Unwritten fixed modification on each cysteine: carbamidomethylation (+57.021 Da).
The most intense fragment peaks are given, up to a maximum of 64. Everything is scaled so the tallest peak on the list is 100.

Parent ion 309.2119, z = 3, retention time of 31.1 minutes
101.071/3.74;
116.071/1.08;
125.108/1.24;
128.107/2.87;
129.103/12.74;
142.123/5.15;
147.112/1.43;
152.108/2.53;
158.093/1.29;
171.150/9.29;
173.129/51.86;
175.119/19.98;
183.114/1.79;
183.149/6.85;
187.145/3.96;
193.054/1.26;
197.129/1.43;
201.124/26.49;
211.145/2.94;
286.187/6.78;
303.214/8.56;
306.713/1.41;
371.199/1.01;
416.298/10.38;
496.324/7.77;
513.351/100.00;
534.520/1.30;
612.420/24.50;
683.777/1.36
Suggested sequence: LTVVPIKR, probability 0.99
Mods: none
Formula: C43H80N12O10
Precursor error: +2.0 ppm
Intensity explained: 86%
From protein: IPT/TIG domain-containing protein (HMPREF9195_01862, A0AA87TFZ8)
Position in protein: 268-275
Observed mass: 924.614 Da
Stretches of unproven order: L1-V3
Fragment ions: 158.093 = y1-NH3; 173.129 = int TV-CO; 175.119 = y1; 183.114 = int TV-H2O; 183.149 = int PI-CO; 187.145 = a2; 197.129 = b2-H2O; 201.124 = int TV; 211.145 = int PI; 286.187 = y2-NH3; 303.214 = y2; 306.713 = y5++; 416.298 = y3; 496.324 = y4-NH3; 513.351 = y4; 612.420 = y5

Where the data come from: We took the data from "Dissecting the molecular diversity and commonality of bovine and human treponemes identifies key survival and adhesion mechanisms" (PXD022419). Experimental condition: material: cell pellet. Protease for the digest: trypsin. The peptides were measured on Q Exactive.